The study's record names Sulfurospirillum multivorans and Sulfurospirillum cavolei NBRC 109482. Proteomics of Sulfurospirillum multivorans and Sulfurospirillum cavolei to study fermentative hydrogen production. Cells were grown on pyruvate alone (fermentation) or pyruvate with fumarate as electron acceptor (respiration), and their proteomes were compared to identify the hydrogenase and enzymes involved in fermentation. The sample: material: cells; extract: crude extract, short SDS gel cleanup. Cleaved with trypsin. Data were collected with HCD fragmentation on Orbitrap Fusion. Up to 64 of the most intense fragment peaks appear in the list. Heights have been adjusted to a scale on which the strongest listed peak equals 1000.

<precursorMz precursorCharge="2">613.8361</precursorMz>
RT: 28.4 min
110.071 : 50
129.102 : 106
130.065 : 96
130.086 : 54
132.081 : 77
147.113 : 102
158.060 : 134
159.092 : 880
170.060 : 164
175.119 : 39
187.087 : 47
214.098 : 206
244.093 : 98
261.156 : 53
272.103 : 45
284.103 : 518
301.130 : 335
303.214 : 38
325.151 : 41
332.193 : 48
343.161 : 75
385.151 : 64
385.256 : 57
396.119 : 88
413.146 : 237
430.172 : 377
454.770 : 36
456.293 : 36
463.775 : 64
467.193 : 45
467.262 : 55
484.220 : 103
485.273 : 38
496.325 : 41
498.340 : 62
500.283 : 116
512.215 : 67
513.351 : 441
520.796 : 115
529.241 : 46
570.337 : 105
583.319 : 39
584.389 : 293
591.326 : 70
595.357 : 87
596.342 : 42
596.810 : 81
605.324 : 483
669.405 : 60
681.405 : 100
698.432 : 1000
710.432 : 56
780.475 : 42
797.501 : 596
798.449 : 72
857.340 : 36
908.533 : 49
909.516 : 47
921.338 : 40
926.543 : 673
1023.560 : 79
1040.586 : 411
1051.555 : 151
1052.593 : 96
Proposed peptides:
1. WNEVNAPLRK: 0.99
Mods: none
Monoisotopic mass: 1225.6568 Da
Bonds covered: 8 of 9
Neutral mass: 1225.658 Da
Residues whose order the peaks leave open: P7-L8
Labelled peaks: 147.113: y1, 303.214: y2, 513.351: y4, 584.389: y5, 698.432: y6, 797.501: y7, 926.543: y8, 463.775: y8²⁺, 1040.586: y9, 520.796: y9²⁺, 301.130: b2, 430.172: b3, 529.241: b4, 129.102: y1-H2O, 130.086: y1-NH3, 496.325: y4-NH3, 681.405: y6-NH3, 780.475: y7-NH3, 908.533: y8-H2O, 909.516: y8-NH3, 454.770: y8-H2O²⁺, 1023.560: y9-NH3, 284.103: b2-NH3, 413.146: b3-NH3, 512.215: b4-NH3, 605.324: precursor-NH3²⁺, 244.093: internal NE, 325.151: internal NEV-H2O, 343.161: internal NEV, 159.092: immonium W